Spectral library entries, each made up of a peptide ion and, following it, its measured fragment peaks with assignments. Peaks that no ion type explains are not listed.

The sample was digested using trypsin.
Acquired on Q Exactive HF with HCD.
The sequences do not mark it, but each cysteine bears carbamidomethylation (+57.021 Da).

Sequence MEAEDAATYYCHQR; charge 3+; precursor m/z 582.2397
136.076 100 immonium Y
175.119 27 y1
233.096 73 a2
261.091 44 b2
298.103 13 int AED-H2O
303.179 20 y2
316.114 40 int AED
359.157 10 int DAAT
387.152 13 int AEDA
440.236 23 y3
463.702 11 y6^2
585.259 11 y9^2
600.268 38 y4
763.334 51 y5
926.397 50 y6
1027.441 61 y7
1098.483 33 y8
1169.513 10 y9
Probability correct: 99%